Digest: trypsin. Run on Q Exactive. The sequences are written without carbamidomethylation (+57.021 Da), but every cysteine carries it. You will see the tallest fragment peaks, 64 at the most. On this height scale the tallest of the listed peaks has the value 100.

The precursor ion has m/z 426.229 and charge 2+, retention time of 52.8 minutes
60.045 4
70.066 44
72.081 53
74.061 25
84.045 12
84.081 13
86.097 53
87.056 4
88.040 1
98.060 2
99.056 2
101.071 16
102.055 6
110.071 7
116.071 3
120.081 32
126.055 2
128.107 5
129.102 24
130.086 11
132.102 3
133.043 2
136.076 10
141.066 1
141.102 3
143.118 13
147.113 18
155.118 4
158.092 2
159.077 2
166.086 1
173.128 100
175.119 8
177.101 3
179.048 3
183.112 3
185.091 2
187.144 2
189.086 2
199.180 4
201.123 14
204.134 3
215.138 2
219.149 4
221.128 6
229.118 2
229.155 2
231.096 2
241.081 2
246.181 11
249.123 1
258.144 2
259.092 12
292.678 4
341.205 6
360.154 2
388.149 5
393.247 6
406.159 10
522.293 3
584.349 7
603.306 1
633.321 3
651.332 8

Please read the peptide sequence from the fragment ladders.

The precursor has m/z 426.229 and charge 2+, which gives a neutral mass of 850.443 Da.

y ions: C-terminus first, starting mass water plus a proton (19.018):
y1 147.113: +128.095 = K
y2 246.181: +99.068 = V
y3 393.247: +147.066 = F
y4 522.293: +129.046 = E
y5 651.332: +129.039 = E
Mass difference, last y ion to MH+: 200.12 = a gap consistent with L/I + S, or T + V

Reading, N- to C-terminus: [200.12]EEFVK (unresolved stretches are given as masses).

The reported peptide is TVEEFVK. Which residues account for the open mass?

200.12 Da is TV, whose residues add up to 200.116.
The whole peptide comes to 850.444 Da, against 850.443 measured.

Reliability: secure, 99%
Fragment assignments:
147.113,y1
246.181,y2
393.247,y3
522.293,y4
651.332,y5
201.123,b2
129.102,y1-H2O
130.086,y1-NH3
229.155,y2-NH3
633.321,y5-H2O
183.112,b2-H2O
74.061,a1
173.128,a2
229.118,internal VE
231.096,internal EE-CO
241.081,internal EE-H2O
259.092,internal EE
388.149,internal EEF-H2O
406.159,internal EEF
72.081,Imm-V
84.045,Imm-E-H2O
84.081,Imm-K-NH3
102.055,Imm-E
120.081,Imm-F